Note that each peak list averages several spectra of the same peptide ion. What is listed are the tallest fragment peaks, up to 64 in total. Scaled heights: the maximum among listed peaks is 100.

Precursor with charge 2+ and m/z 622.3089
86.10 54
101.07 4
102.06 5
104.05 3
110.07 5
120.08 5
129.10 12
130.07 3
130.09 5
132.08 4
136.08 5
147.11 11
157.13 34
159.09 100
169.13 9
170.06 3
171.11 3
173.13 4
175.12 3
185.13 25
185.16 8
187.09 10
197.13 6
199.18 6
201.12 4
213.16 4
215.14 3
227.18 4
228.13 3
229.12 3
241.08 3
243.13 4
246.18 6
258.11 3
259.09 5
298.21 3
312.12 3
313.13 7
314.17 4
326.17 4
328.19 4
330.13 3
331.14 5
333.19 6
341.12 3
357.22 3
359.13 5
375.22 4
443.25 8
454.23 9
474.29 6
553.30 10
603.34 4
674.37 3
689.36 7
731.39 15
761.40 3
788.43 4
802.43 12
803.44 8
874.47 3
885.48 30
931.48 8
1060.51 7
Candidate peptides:
#1 N[Deamidated]GWPVEQVWK, 99%
PTMs: deamidation on N1
Chemical formula: C59H82N14O16
Peak identities: {"101.07": "imm(Q)", "102.06": "imm(E)", "129.10": "y1-18", "130.09": "y1-17", "147.11": "y1", "159.09": "imm(W)", "326.17": "int PVE", "331.14": "a3", "333.19": "y2", "341.12": "b3-18", "359.13": "b3", "443.25": "y7^2", "454.23": "int PVEQ", "553.30": "int PVEQV", "689.36": "y5", "788.43": "y6", "885.48": "y7"}

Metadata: The sample comes from Escherichia coli. Fragmentation used: HCD.